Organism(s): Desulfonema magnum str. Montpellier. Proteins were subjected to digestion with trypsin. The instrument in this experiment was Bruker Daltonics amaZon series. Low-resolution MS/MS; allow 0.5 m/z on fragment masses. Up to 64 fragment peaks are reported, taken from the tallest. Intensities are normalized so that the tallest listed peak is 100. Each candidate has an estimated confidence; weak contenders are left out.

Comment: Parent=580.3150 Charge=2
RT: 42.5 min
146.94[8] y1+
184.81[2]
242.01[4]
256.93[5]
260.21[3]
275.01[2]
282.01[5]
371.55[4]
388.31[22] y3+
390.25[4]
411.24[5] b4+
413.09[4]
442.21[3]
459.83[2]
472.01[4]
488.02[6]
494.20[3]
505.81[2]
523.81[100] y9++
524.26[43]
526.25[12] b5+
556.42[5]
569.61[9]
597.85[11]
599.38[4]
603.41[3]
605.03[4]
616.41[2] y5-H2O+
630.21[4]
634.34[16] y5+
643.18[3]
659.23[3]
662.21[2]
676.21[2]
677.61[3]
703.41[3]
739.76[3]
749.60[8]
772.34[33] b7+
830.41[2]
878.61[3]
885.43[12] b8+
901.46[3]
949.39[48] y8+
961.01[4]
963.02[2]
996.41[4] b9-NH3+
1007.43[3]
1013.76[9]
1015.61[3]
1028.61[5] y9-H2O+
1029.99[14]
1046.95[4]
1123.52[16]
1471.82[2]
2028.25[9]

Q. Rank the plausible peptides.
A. IPAEDMDIKK
Match probability: 99%

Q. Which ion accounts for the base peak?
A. Ion y9++ is the peak at m/z 523.81: the last 9 residues (PAEDMDIKK), charge 2+.

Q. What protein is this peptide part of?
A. 4-hydroxybenzoyl-CoA reductase, alpha subunit (hcrA, A0A975BW57), residues 549 to 558.

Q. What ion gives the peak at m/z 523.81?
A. The signal at m/z 523.81 is annotated y9++: the last 9 residues (PAEDMDIKK), charge 2+.